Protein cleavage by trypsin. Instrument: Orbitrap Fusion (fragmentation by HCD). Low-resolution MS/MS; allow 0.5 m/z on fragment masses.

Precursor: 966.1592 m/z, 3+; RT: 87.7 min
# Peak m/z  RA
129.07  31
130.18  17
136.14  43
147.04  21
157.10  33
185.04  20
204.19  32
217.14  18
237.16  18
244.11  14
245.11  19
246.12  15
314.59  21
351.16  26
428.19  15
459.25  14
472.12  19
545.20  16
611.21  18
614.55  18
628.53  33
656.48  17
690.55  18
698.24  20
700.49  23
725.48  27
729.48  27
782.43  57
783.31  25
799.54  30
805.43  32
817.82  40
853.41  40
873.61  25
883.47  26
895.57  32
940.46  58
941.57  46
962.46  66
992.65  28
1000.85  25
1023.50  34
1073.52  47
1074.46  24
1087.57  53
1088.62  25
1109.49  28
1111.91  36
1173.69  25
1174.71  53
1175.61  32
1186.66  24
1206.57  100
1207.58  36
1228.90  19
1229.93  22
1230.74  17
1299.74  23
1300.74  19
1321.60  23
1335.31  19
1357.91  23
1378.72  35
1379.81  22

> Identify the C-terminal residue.
Residue: lysine (K).

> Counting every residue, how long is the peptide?
It has 30 residues.

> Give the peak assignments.
147.04 is y1; 204.19 is y2; 351.16 is y3; 725.48 is y7; 782.43 is y8; 853.41 is y9; 940.46 is y10; 1087.57 is y11; 1174.71 is y12; 1321.60 is y13; 1378.72 is y14; 545.20 is b5; 729.48 is b7; 873.61 is b9; 1073.52 is b11; 1173.69 is b25²⁺; 129.07 is y1-H2O; 700.49 is b15-H2O²⁺; 783.31 is y8+i; 1074.46 is b11+i; 1088.62 is y11+i; 1175.61 is y12+i; 1379.81 is y14+i

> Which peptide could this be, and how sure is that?
- KIESSALGSLSSGSLTGFSFSAGSSSLFGK: high

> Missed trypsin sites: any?
Total missed: 1 (after K1).

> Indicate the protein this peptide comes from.
Nuclear pore complex protein Nup50 (Nup50, Q9JIH2), residues 274 to 303.

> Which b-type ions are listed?
b5, b7, b9, b11 and b25.